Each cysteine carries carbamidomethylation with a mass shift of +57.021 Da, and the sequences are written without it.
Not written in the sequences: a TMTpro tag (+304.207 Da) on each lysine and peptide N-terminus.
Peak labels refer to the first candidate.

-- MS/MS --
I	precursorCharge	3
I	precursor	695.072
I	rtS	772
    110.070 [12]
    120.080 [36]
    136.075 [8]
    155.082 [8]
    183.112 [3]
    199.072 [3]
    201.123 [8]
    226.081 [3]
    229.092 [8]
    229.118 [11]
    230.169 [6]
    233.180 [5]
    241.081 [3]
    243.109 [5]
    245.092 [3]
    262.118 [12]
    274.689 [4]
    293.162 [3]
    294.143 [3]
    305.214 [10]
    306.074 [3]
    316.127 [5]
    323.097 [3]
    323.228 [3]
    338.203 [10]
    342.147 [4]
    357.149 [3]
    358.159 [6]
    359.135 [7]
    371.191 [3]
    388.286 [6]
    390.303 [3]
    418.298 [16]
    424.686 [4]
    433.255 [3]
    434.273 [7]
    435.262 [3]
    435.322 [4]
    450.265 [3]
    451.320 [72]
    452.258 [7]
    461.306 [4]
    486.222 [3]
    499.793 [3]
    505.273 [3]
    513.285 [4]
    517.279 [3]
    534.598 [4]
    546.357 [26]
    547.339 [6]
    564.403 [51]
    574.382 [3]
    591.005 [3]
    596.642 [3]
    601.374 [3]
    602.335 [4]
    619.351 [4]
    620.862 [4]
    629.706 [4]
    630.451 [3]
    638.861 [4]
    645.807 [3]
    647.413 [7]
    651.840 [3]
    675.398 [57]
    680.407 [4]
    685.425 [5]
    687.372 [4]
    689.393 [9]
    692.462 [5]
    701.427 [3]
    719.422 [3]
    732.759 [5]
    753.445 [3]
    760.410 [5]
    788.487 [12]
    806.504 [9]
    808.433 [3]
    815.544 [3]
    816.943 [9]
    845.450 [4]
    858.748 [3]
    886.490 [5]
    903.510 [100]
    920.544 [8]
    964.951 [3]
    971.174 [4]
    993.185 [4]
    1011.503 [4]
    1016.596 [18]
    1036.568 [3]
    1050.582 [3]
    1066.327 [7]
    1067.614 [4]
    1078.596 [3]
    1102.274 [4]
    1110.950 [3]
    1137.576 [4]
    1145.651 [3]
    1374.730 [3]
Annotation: y1 (451.320); y2 (564.403); y3 (692.462); y4 (806.504); y5 (920.544); y6 (1067.614); b1 (418.298); b2 (546.357); b3 (675.398); b4 (788.487); b5 (903.510); b6 (1016.596); y6-17 (1050.582); b5-17 (886.490); b7-18 (1145.651); b9-17 (1374.730); a1 (390.303); parent-17(3+) (689.393); internal-ID-28 (201.123); internal-NN (229.092); internal-ID (229.118); internal-NQ (243.109); internal-FN (262.118); internal-NNQ (357.149); internal-EID (358.159); internal-QEI (371.191); internal-QEID (486.222); immonium F (120.080); tag ion (305.214)
Best hit: LQEIDIFNNQLK
Confidence: 99%
Competing matches: none close
Molecular formula: C82[13C]14H157N19[15N]4O27
Calculated monoisotopic mass: 2082.1970 Da
Intensity explained: 63%
Precursor neutral mass: 2082.194 Da
Stretches of unproven order: none

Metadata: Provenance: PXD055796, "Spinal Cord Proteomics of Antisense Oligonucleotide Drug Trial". Sample species: Homo sapiens. Sample details: run type: fraction series; material: spinal cord tissue; extract: high-pH reversed-phase peptide fraction; fraction: 06. Digestion: trypsin. Instrument and fragmentation method: Orbitrap Astral, HCD.